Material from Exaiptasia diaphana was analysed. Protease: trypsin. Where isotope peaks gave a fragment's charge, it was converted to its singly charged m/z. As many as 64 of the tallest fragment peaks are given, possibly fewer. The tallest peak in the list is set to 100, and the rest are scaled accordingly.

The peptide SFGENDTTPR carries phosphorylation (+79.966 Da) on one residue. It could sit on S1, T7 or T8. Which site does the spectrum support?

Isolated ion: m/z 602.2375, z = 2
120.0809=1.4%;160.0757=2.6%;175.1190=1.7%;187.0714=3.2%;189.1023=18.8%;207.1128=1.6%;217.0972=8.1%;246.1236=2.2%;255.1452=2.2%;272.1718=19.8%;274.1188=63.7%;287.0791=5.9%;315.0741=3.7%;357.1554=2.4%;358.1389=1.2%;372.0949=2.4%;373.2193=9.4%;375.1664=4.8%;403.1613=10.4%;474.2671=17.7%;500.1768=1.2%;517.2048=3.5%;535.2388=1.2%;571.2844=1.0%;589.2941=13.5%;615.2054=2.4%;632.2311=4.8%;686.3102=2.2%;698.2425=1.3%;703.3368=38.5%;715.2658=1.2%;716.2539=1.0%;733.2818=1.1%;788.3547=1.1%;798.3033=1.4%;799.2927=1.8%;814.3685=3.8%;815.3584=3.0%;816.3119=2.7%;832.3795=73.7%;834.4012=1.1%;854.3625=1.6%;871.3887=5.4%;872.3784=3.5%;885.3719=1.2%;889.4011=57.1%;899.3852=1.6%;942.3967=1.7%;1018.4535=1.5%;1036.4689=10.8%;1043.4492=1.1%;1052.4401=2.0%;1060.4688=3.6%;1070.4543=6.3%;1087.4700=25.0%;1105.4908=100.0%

Agreement with y(6) at 703.3368, y(7) at 832.3795 and y(8) at 889.4011 is found for S1 but not for T7. Putting the modification on S1 matches y(6) at 703.3368, y(7) at 832.3795 and y(8) at 889.4011; putting it on T8 does not. S[Phospho]FGENDTTPR, modified at S1.

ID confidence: 99%
Interpreted peaks:
120.0809  F immonium
175.1190  y(1)
187.0714  internal-GE
217.0972  b(2)-H3PO4
255.1452  y(2)-NH3
272.1718  y(2)
274.1188  b(3)-H3PO4
287.0791  a(2)
315.0741  b(2)
372.0949  b(3)
373.2193  y(3)
403.1613  b(4)-H3PO4
474.2671  y(4)
517.2048  b(5)-H3PO4
571.2844  y(5)-H2O
589.2941  y(5)
632.2311  b(6)-H3PO4
686.3102  y(6)-NH3
703.3368  y(6)
733.2818  b(7)-H3PO4
814.3685  y(7)-H2O
815.3584  y(7)-NH3
832.3795  y(7)
871.3887  y(8)-H2O
872.3784  y(8)-NH3
889.4011  y(8)
1018.4535  y(9)-H2O
1036.4689  y(9)